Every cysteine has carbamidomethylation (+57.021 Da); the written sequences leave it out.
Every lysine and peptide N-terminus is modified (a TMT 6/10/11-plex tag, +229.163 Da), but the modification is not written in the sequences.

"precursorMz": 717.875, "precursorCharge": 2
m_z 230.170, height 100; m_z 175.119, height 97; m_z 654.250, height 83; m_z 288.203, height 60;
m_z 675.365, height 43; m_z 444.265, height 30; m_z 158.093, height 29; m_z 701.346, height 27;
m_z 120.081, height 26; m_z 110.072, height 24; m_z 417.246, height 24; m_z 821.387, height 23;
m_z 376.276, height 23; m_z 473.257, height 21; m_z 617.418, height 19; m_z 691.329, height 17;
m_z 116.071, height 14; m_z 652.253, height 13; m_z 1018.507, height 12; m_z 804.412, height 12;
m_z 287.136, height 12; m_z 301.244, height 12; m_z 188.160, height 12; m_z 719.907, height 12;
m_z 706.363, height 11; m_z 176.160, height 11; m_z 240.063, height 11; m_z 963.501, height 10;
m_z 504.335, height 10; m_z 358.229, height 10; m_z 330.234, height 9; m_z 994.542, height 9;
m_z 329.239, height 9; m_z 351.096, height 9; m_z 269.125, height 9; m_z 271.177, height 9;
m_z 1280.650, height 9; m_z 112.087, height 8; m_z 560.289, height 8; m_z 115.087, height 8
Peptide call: QDSMLVDELR
Est. probability: 99%
Chemical formula: C57[13C]4H104N15[15N]O21S
Monoisotopic mass: 1433.7387 Da
Share of listed intensity explained: 47%
Source protein: Eosinophil peroxidase (Epx, P49290)
Organism: Mus musculus
Measured neutral mass: 1433.735 Da
Interpreted peaks:
m_z 230.170, height 100, ion intact tag; m_z 175.119, height 97, ion y1; m_z 654.250, height 83, ion unknown; m_z 288.203, height 60, ion y2;
m_z 675.365, height 43, ion unknown; m_z 444.265, height 30, ion unknown; m_z 158.093, height 29, ion y1-NH3; m_z 701.346, height 27, ion unknown;
m_z 120.081, height 26, ion unknown; m_z 110.072, height 24, ion unknown; m_z 417.246, height 24, ion y3; m_z 821.387, height 23, ion unknown;
m_z 376.276, height 23, ion unknown; m_z 473.257, height 21, ion b2; m_z 617.418, height 19, ion unknown; m_z 691.329, height 17, ion b4;
m_z 116.071, height 14, ion unknown; m_z 652.253, height 13, ion unknown; m_z 1018.507, height 12, ion b7; m_z 804.412, height 12, ion b5;
m_z 287.136, height 12, ion unknown; m_z 301.244, height 12, ion unknown; m_z 188.160, height 12, ion unknown; m_z 719.907, height 12, ion unknown;
m_z 706.363, height 11, ion unknown; m_z 176.160, height 11, ion unknown; m_z 240.063, height 11, ion unknown; m_z 963.501, height 10, ion unknown;
m_z 504.335, height 10, ion unknown; m_z 358.229, height 10, ion b1; m_z 330.234, height 9, ion a1; m_z 994.542, height 9, ion unknown;
m_z 329.239, height 9, ion unknown; m_z 351.096, height 9, ion unknown; m_z 269.125, height 9, ion unknown; m_z 271.177, height 9, ion y2-NH3;
m_z 1280.650, height 9, ion unknown; m_z 112.087, height 8, ion immonium R-NH3; m_z 560.289, height 8, ion b3; m_z 115.087, height 8, ion unknown

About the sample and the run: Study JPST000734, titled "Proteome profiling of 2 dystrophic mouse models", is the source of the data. Sample species: Mus musculus. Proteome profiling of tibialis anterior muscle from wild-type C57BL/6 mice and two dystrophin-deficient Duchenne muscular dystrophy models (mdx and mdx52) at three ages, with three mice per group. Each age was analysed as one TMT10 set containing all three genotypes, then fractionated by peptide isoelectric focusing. Recorded for this sample: strain: C57BL/6 background; material: tibialis anterior muscle; health: mixed: healthy and Duchenne muscular dystrophy models; multiplexed genotypes: wild type, mdx, mdx52 (3 mice each); fraction: IEF fraction 13. The digestion used trypsin. The instrument was Q Exactive, and the fragmentation method was HCD.